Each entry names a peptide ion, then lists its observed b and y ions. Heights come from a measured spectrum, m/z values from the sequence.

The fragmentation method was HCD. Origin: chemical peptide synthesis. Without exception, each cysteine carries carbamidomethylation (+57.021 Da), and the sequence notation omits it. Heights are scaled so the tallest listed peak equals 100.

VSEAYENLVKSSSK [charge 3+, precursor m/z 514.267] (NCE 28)
147.1128 23 y1
187.1077 48 b2
234.1448 16 y2
316.1503 4 b3
321.1768 24 y3
387.1874 14 b4
408.2089 100 y4
431.7533 15 y8(2+)
496.2746 9 y9(2+)
536.3038 5 y5
550.2507 11 b5
567.2955 3 b10(2+)
577.8062 37 y10(2+)
613.3248 36 y11(2+)
677.8461 33 y12(2+)
679.2933 31 b6
721.3621 95 y13(2+)
862.4993 92 y8
991.5419 69 y9
1154.6052 31 y10
1225.6423 16 y11

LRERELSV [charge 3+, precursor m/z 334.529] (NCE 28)
118.0863 28 y1
205.1183 7 y2
270.1924 2 b2
278.1717 15 b4(2+)
342.6930 100 b5(2+)
399.2350 50 b3
442.7511 80 b7(2+)
684.3787 3 b5
797.4628 3 b6

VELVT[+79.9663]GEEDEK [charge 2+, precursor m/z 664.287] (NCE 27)
147.1128 5 y1
229.1183 100 b2
276.1554 16 y2
342.2024 53 b3
391.1823 6 y3
441.2708 10 b4
493.6893 4 y8(2+)
520.2249 9 y4
550.2314 44 y9(2+)
614.7527 7 y10(2+)
649.2675 5 y5
706.2890 31 y6
808.3488 1 b7
887.3030 40 y7
937.3914 1 b8
986.3714 27 y8
1052.4183 3 b9
1099.4554 49 y9
1181.4609 1 b10
1228.4980 6 y10

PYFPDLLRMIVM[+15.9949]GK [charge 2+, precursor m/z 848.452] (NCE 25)
261.1234 100 b2
408.1918 50 b3
644.8594 50 y11(2+)
718.3936 100 y12(2+)
1288.7115 100 y11

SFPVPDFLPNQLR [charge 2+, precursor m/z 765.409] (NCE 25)
235.1077 9 b2
332.1605 35 b3
431.2289 20 b4
550.2984 90 y9(2+)
599.8326 2 y10(2+)
627.3573 19 y5
648.3589 62 y11(2+)
721.8932 2 y12(2+)
740.4413 4 y6
887.5098 6 y7
903.4611 1 b8
1002.5367 2 y8
1099.5895 100 y9
1198.6578 3 y10
1295.7107 8 y11

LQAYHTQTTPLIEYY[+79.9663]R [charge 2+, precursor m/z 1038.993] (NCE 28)
175.1190 19 y1
242.1499 11 b2
313.1870 28 b3
418.1486 11 y2
581.2119 13 y3
613.3093 43 b5
710.2545 27 y4
714.3569 23 b6
801.3716 37 y12(2+)
823.3386 13 y5
842.4155 12 b7
882.9033 10 y13(2+)
918.4218 24 y14(2+)
1033.4755 100 y7
1044.5109 19 b9
1134.5231 31 y8
1235.5708 37 y9
1254.6477 10 b11
1367.7318 13 b12
1464.6770 55 y11
1601.7360 24 y12

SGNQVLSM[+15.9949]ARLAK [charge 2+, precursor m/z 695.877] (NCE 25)
147.1128 17 y1
218.1499 15 y2
259.1037 13 b3
331.2340 10 y3
387.1623 47 b4
486.2307 44 b5
487.3351 9 y4
558.3722 11 y5
566.8290 11 y10(2+)
587.3058 7 b11(2+)
599.3148 14 b6
622.8244 23 b12(2+)
623.8505 22 y11(2+)
686.3468 17 b7
705.4076 8 y6
792.4396 64 y7
905.5237 100 y8
1004.5921 39 y9
1060.5204 11 b10
1173.6045 9 b11
1244.6416 21 b12

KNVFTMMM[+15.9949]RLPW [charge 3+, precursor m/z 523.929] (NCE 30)
205.0972 100 y1
243.1452 3 b2
295.6685 2 b5(2+)
302.1499 86 y2
342.2136 8 b3
361.1887 4 b6(2+)
415.2340 4 y3
425.2091 6 y6(2+)
489.2820 10 b4
571.3351 14 y4
578.2772 35 b9(2+)
590.3297 30 b5
634.8193 32 b10(2+)
683.3456 2 b11(2+)
718.3705 31 y5
721.3702 24 b6
849.4109 27 y6
852.4106 2 b7
980.4515 4 y7